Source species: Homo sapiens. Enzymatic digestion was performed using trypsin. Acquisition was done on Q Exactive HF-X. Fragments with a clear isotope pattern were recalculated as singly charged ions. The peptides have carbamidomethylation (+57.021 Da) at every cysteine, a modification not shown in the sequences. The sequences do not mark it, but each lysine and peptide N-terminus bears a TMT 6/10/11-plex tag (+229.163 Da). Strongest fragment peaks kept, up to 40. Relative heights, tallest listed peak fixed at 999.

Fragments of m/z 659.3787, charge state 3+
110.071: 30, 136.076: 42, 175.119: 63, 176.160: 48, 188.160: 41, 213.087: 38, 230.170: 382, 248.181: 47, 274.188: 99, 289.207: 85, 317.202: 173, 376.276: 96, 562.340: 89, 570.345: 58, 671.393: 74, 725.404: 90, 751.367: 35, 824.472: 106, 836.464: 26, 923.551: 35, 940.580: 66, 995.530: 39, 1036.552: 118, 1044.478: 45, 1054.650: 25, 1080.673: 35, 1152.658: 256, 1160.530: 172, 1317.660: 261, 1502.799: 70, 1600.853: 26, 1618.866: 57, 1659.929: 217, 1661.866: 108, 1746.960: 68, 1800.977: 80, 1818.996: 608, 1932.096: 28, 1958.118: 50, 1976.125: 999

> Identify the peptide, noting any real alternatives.
SPGVTLRPDVYGEK
Confidence: confident

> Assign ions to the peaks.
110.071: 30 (none), 136.076: 42 (Imm-Y), 175.119: 63 (none), 176.160: 48 (none), 188.160: 41 (none), 213.087: 38 (none), 230.170: 382 (cleaved tag), 248.181: 47 (none), 274.188: 99 (none), 289.207: 85 (a1), 317.202: 173 (b1), 376.276: 96 (y1), 562.340: 89 (y3), 570.345: 58 (b4), 671.393: 74 (b5), 725.404: 90 (y4), 751.367: 35 (none), 824.472: 106 (y5), 836.464: 26 (none), 923.551: 35 (b7-NH3), 940.580: 66 (b7), 995.530: 39 (none), 1036.552: 118 (y7), 1044.478: 45 (none), 1054.650: 25 (none), 1080.673: 35 (none), 1152.658: 256 (b9), 1160.530: 172 (none), 1317.660: 261 (none), 1502.799: 70 (none), 1600.853: 26 (b13), 1618.866: 57 (none), 1659.929: 217 (y13), 1661.866: 108 (none), 1746.960: 68 (none), 1800.977: 80 (none), 1818.996: 608 (none), 1932.096: 28 (none), 1958.118: 50 (none), 1976.125: 999 (p)

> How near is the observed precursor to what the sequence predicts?
Compared with the calculated m/z (659.3788), the error amounts to -0.1 ppm.